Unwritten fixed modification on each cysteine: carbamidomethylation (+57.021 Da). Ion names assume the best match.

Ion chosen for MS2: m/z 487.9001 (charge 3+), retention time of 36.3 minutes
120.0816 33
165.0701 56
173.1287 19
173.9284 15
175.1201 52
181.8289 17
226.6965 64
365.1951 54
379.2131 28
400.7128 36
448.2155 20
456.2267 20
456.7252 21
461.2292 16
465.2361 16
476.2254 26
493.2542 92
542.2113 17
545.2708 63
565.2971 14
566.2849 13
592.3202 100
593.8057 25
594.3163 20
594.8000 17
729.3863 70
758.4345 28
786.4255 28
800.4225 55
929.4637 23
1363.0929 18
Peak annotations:
y1+ 175.1201
y3+ 379.2131
y4+ 493.2542
y5+ 592.3202
y6+ 729.3863
y6++ 365.1951
y7+ 800.4225
y7++ 400.7128
y8+ 929.4637
y8++ 465.2361
y10++ 565.2971
y11++ 593.8057
y4-NH3+ 476.2254
y8-H2O++ 456.2267
y8-NH3++ 456.7252
immonium F 120.0816
Best hit: M[+15.9949]QGSLEAHVNGFR
Estimated probability: 99%
Modifications: oxidation on M1
Chemical formula: C61H96N20O20S
Bond coverage: 9 of 12
Taxon: Homo sapiens

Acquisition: The sample was sourced from Homo sapiens. Conditions of this sample: strain: HEK293T; material: nuclear extract; extract: pull-down with biotinylated G4-containing core promoter DNA; treatment: TMPyP4; dose: 20 µM. The protein sample was treated with trypsin for digestion. Instrument: Orbitrap Exploris 480, HCD.